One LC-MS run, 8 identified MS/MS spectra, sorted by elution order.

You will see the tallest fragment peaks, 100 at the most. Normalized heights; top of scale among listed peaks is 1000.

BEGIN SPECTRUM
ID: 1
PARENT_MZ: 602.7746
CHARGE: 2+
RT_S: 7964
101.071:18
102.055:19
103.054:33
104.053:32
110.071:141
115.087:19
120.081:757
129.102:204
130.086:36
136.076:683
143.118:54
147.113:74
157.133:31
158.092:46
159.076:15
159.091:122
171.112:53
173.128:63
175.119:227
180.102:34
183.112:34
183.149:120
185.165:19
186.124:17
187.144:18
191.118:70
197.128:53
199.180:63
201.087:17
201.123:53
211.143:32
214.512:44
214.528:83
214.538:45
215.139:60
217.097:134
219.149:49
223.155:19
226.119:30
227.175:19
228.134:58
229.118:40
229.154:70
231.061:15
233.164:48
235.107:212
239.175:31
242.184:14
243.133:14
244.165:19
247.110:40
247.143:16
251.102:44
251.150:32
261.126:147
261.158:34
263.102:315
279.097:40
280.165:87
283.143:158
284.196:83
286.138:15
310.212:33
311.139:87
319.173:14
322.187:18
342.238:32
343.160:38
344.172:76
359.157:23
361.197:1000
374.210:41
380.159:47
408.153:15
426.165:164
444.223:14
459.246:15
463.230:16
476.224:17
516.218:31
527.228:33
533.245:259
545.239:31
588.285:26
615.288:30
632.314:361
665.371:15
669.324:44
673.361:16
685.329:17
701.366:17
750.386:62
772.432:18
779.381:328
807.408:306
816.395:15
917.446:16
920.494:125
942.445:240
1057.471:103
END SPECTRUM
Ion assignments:
mz,ion
175.119,y1+
361.197,y2+
476.224,y3+
533.245,y4+
632.314,y5+
779.381,y6+
942.445,y7+
1057.471,y8+
263.102,b2+
426.165,b3+
158.092,y1-NH3+
344.172,y2-NH3+
516.218,y4-NH3+
615.288,y5-NH3+
408.153,b3-H2O+
235.107,a2+
219.149,int FV-CO
247.143,int FV
251.102,int DY-CO
279.097,int DY
283.143,int YF-CO
311.139,int YF
120.081,F immonium
136.076,Y immonium
159.091,W immonium
Sequence: FDYFVGDWR (99%)

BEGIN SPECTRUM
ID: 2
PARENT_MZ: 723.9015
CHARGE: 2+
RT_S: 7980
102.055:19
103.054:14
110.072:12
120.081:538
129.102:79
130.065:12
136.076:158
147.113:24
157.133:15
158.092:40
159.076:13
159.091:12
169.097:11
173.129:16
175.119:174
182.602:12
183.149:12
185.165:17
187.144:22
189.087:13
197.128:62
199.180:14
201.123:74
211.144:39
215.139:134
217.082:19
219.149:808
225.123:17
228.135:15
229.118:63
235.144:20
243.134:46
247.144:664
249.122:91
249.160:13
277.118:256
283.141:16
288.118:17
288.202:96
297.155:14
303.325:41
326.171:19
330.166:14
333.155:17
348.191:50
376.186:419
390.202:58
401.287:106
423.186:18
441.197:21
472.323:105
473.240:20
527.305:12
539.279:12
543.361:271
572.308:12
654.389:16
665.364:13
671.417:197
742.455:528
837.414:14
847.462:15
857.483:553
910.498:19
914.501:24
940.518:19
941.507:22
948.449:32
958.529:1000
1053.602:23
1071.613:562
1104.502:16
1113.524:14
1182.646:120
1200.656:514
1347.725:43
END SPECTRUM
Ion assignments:
mz,ion
175.119,y1+
288.202,y2+
401.287,y3+
472.323,y4+
543.361,y5+
671.417,y6+
742.455,y7+
857.483,y8+
958.529,y9+
1071.613,y10+
1200.656,y11+
1347.725,y12+
247.144,b2+
376.186,b3+
158.092,y1-NH3+
654.389,y6-NH3+
940.518,y9-H2O+
941.507,y9-NH3+
1053.602,y10-H2O+
527.305,y10-H2O++
1182.646,y11-H2O+
665.364,y12-H2O++
572.308,b5-H2O+
219.149,a2+
348.191,a3+
187.144,int LT-CO
189.087,int TD-CO
197.128,int LT-H2O
215.139,int LT
217.082,int TD
225.123,int EL-H2O
243.134,int EL
249.122,int FE-CO
277.118,int FE
288.118,int TDA
330.166,int LTD
390.202,int FEL
102.055,E immonium
120.081,F immonium
Sequence: VFELTDAQAALIR (99%)

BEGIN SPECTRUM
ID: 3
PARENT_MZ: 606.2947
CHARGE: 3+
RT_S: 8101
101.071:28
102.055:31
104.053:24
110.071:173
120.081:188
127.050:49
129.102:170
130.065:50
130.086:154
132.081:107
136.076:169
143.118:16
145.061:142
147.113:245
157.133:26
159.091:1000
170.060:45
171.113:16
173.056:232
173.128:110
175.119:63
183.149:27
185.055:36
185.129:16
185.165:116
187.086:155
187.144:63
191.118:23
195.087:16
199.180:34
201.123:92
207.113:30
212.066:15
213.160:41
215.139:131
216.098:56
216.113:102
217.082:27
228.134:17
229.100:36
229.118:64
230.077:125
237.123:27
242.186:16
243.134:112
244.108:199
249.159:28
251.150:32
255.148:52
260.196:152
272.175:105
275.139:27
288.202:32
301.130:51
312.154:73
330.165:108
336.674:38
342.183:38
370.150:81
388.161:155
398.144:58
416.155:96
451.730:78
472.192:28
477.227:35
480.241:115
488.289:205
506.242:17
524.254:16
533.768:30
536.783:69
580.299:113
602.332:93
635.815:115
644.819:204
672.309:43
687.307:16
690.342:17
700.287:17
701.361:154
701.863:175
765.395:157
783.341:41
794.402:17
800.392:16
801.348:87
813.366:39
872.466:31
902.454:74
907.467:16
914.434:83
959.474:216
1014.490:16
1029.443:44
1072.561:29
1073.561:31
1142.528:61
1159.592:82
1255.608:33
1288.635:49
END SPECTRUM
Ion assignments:
mz,ion
147.113,y1+
260.196,y2+
488.289,y4+
602.332,y5+
765.395,y6+
902.454,y7+
451.730,y7++
959.474,y8+
480.241,y8++
1072.561,y9+
536.783,y9++
1159.592,y10+
580.299,y10++
1288.635,y11+
644.819,y11++
701.361,y12++
794.402,y13++
173.056,b2+
230.077,b3+
416.155,b4+
129.102,y1-H2O+
130.086,y1-NH3+
242.186,y2-H2O+
635.815,y11-H2O++
212.066,b3-H2O+
398.144,b4-H2O+
145.061,a2+
388.161,a4+
143.118,int IG-CO
171.113,int IG
173.128,int SI-CO
195.087,int GH
201.123,int SI
215.139,int IE-CO
216.113,int GW-CO
217.082,int ES
229.100,int PM
243.134,int IE
244.108,int GW
301.130,int HY
312.154,int IES-H2O
330.165,int IES
342.183,int PMI
472.192,int GHYN
102.055,E immonium
104.053,M immonium
110.071,H immonium
136.076,Y immonium
159.091,W immonium
701.863,y12++ M+1
1073.561,y9+ M+1
Sequence: DGGWIESIGHYNPMIK (99%)

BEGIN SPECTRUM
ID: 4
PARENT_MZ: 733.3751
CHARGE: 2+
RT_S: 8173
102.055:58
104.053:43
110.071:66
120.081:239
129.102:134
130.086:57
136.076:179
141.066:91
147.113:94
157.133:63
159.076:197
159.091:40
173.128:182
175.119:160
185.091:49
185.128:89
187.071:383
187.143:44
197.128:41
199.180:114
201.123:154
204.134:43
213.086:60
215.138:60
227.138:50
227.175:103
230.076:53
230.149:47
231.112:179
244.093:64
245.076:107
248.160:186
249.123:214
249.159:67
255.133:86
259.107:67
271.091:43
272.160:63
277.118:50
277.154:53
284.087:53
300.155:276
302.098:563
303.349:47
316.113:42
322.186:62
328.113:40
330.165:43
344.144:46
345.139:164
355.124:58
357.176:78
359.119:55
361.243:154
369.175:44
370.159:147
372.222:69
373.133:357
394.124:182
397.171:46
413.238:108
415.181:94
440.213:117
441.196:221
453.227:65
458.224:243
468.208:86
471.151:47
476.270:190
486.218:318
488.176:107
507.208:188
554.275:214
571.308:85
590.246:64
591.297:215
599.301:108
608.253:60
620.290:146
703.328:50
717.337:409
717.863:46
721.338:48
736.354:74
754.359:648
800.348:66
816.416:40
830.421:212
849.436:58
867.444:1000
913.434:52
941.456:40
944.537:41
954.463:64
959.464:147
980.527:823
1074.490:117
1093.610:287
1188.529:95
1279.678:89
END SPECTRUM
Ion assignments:
mz,ion
147.113,y1+
248.160,y2+
361.243,y3+
476.270,y4+
591.297,y5+
754.359,y6+
867.444,y7+
980.527,y8+
1093.610,y9+
1279.678,y11+
187.071,b2+
302.098,b3+
373.133,b4+
486.218,b5+
599.301,b6+
129.102,y1-H2O+
130.086,y1-NH3+
230.149,y2-H2O+
736.354,y6-H2O+
849.436,y7-H2O+
284.087,b3-H2O+
355.124,b4-H2O+
468.208,b5-H2O+
159.076,a2+
345.139,a4+
458.224,a5+
571.308,a6+
157.133,int AL-CO
185.128,int AL
187.143,int LT-CO
197.128,int LT-H2O
199.180,int LI-CO
215.138,int LT
227.175,int LI
245.076,int ED
249.159,int IY-CO
277.154,int IY
300.155,int DAL
316.113,int EDA
330.165,int DLT
344.144,int DDL
394.124,int YDD
413.238,int DALI
507.208,int IYDD
102.055,E immonium
136.076,Y immonium
Sequence: GEDALIIYDDLTK (99%)

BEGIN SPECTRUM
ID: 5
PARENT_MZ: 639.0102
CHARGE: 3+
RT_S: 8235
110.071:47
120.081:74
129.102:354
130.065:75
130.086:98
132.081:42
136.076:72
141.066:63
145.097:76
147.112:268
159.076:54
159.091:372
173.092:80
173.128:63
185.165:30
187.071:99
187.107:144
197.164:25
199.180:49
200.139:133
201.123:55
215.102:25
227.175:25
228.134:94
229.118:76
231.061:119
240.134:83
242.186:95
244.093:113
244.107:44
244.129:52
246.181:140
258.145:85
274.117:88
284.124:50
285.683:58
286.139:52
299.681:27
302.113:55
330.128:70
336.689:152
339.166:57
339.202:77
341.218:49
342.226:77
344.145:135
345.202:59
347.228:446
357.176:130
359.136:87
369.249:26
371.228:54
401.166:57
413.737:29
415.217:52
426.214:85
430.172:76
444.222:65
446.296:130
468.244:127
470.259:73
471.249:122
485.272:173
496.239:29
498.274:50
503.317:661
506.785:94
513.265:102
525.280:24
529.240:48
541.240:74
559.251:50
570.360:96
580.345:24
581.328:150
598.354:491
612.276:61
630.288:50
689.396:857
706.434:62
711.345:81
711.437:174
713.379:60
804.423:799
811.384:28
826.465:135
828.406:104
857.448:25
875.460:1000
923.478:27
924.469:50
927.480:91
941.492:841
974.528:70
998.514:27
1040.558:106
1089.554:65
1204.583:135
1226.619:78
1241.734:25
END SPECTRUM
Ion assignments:
mz,ion
147.112,y1+
246.181,y2+
347.228,y3+
446.296,y4+
503.317,y5+
689.396,y6+
345.202,y6++
804.423,y7+
875.460,y8+
974.528,y9+
1089.554,y10+
1204.583,y11+
242.186,b2+
371.228,b3+
485.272,b4+
598.354,b5+
299.681,b5++
711.437,b6+
826.465,b7+
413.737,b7++
941.492,b8+
471.249,b8++
1040.558,b9+
1226.619,b11+
129.102,y1-H2O+
130.086,y1-NH3+
336.689,y6-NH3++
857.448,y8-H2O+
468.244,b4-NH3+
580.345,b5-H2O+
581.328,b5-NH3+
923.478,b8-H2O+
924.469,b8-NH3+
570.360,a5+
159.076,int AD-CO
173.128,int VT-CO
187.071,int AD
187.107,int DV-CO
199.180,int II-CO
200.139,int NI-CO
201.123,int VT
215.102,int DV
227.175,int II
228.134,int NI
229.118,int ID
231.061,int DD
240.134,int KE-H2O
244.093,int EN
244.107,int WG
258.145,int KE
274.117,int DW-CO
286.139,int DVA
302.113,int DW
330.128,int DDV
339.166,int ENI-H2O
341.218,int NII
344.145,int IDD
357.176,int ENI
359.136,int DWG
401.166,int DDVA
430.172,int ADWG
444.222,int WGVT
470.259,int ENII
159.091,W immonium
Sequence: LKENIIDDVADWGVTVK (99%)

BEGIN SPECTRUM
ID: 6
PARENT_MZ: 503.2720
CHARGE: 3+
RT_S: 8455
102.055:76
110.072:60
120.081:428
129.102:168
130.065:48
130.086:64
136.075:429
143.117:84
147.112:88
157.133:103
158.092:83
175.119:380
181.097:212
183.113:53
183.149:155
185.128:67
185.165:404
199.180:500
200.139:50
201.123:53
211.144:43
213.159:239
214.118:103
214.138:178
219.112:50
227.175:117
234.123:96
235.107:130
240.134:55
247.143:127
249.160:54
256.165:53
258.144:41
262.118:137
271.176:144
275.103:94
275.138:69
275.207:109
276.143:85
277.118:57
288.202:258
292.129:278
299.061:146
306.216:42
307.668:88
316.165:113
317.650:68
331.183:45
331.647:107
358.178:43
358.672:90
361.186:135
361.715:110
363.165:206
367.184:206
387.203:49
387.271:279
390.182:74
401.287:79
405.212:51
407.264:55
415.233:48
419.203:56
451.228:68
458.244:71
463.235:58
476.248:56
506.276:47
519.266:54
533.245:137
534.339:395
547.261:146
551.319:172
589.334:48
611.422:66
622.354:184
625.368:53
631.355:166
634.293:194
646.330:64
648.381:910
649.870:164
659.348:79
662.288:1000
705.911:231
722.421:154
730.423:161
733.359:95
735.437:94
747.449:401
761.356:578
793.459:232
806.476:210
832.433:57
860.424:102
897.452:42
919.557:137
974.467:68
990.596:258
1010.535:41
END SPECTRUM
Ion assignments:
mz,ion
175.119,y1+
288.202,y2+
387.271,y3+
534.339,y4+
648.381,y5+
747.449,y6+
419.203,b3+
533.245,b4+
662.288,b5+
331.647,b5++
761.356,b6+
860.424,b7+
974.467,b8+
158.092,y1-NH3+
271.176,y2-NH3+
631.355,y5-NH3+
730.423,y6-NH3+
235.107,a2+
634.293,a5+
733.359,a6+
832.433,a7+
361.186,int VNF
547.261,int FRNE
102.055,E immonium
120.081,F immonium
Sequence: DFRNEVVNFVLR (99%)

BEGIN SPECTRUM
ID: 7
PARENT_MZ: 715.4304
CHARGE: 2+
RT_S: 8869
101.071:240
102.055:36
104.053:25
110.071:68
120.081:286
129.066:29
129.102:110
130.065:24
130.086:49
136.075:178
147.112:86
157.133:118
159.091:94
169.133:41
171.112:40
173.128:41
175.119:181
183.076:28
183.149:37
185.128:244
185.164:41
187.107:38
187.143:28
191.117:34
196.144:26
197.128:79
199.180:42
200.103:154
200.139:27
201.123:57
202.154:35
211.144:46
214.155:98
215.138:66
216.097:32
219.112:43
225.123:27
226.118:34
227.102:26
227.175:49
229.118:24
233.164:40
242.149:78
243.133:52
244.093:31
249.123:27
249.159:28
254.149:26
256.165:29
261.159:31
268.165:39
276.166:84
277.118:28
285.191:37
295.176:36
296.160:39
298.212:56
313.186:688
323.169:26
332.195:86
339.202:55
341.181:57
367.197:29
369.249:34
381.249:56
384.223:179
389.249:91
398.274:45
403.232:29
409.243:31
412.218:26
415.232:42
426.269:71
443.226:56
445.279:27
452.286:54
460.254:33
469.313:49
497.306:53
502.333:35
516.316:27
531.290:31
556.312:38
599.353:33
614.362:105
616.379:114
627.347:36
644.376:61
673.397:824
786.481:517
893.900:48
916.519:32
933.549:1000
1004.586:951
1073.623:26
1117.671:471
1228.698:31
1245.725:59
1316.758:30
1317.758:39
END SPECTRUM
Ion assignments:
mz,ion
175.119,y1+
276.166,y2+
616.379,y5+
673.397,y6+
786.481,y7+
933.549,y8+
1004.586,y9+
1117.671,y10+
1245.725,y11+
1316.758,y12+
185.128,b2+
313.186,b3+
426.269,b4+
497.306,b5+
644.376,b6+
599.353,y5-NH3+
916.519,y8-NH3+
1228.698,y11-NH3+
614.362,y11-H2O++
295.176,b3-H2O+
296.160,b3-NH3+
409.243,b4-NH3+
627.347,b6-NH3+
157.133,a2+
285.191,a3+
398.274,a4+
469.313,a5+
171.112,int LG
173.128,int VT-CO
191.117,int AF-CO
200.103,int AQ
201.123,int VT
214.155,int QL-CO
219.112,int AF
233.164,int FL-CO
242.149,int QL
261.159,int FL
332.195,int LAF
384.223,int AQLA
445.279,int LAFL
460.254,int QLAF
101.071,Q immonium
120.081,F immonium
1317.758,y12+ M+1
Sequence: IAQLAFLGQIVTR (98%)

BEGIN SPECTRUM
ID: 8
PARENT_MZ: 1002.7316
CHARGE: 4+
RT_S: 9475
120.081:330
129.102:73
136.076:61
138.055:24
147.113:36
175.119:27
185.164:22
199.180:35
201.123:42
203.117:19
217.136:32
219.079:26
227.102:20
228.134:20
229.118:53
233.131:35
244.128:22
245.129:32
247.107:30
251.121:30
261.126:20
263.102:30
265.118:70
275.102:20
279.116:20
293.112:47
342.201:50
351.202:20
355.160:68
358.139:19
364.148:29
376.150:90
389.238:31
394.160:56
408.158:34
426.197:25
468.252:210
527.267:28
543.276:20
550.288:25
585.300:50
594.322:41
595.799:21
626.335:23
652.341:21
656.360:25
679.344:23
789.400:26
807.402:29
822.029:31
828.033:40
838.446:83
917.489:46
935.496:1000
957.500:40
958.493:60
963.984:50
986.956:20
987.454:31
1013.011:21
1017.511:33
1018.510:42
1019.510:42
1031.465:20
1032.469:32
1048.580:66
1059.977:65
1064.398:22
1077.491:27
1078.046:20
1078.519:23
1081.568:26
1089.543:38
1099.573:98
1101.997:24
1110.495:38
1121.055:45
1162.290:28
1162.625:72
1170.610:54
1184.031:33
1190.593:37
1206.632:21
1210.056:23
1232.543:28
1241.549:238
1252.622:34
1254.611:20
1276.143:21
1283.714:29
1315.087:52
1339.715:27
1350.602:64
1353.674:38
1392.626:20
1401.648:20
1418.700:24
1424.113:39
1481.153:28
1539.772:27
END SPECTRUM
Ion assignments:
mz,ion
147.113,y1+
351.202,y3+
594.322,y6+
838.446,y8+
935.496,y9+
468.252,y9++
1048.580,y10+
229.118,b2+
543.276,b5+
656.360,b6+
1190.593,b10+
595.799,b10++
652.341,b11++
1418.700,b12+
1059.977,b18++
1110.495,b19++
1184.031,b20++
1241.549,b21++
828.033,b21+++
1315.087,b22++
1350.602,b23++
1424.113,b24++
129.102,y1-H2O+
917.489,y9-H2O+
1101.997,b19-NH3++
1232.543,b21-H2O++
201.123,a2+
219.079,int AM[+15.9949]
233.131,int M[+15.9949]L-CO
244.128,int SGV
245.129,int PF
261.126,int M[+15.9949]L
263.102,int FD
265.118,int EY-CO
275.102,int EY-H2O
293.112,int EY
342.201,int LLD
364.148,int TFD
585.300,int PPFSGV
120.081,F immonium
136.076,Y immonium
Sequence: VEEGKIEYELLDGTM[+15.9949]HEETFDFAM[+15.9949]LIPPFSGVGFK (99%)

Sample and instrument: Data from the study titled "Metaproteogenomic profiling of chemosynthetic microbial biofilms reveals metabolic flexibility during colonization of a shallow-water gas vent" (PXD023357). Cleaved with trypsin.